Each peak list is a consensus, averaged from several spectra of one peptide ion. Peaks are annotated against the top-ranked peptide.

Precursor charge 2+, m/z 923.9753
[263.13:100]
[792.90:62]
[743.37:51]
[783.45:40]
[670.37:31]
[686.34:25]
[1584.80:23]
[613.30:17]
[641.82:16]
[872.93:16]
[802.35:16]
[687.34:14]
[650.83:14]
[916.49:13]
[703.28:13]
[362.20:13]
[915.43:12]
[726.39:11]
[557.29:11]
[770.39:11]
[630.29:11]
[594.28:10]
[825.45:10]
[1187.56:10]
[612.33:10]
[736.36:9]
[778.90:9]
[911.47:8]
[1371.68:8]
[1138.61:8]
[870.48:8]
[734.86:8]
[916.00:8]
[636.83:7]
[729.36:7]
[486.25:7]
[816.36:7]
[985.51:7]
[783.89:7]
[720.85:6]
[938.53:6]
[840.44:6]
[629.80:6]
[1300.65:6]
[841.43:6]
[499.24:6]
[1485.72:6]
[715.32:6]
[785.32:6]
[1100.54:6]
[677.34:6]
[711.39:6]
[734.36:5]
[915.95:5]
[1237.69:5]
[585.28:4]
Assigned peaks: 263.13 y2+ +PF | 362.20 y3+ +V | 486.25 b4+ | 557.29 b5+ +A | 670.37 b6+ +L | 783.45 b7+ +L | 870.48 b8+ +S | 985.51 b9+ +D | 1100.54 b10+ +D | 1187.56 b11+ +S | 594.28 b11++ | 1300.65 b12+ +L | 650.83 b12++ | 1371.68 b13+ +A | 686.34 b13++ | 1485.72 b14+ +N | 743.37 b14++ | 1584.80 b15+ +V | 792.90 b15++ | 841.43 b16++ +P | 585.28 b11-H2O++ | 641.82 b12-H2O++ | 677.34 b13-H2O++ | 734.36 b14-H2O++ | 734.86 b14-NH3++ | 783.89 b15-H2O++
Leading candidate: KELDALLSDDSLANVPF
Assignment confidence: firm
Elemental formula: C82H131N19O29; Monoisotopic mass: 1845.9360 Da; Backbone bonds with an ion: 13 of 16; Stretches of unproven order: K1-D4

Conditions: Organism: Zea mays. The spectra were recorded with CID fragmentation.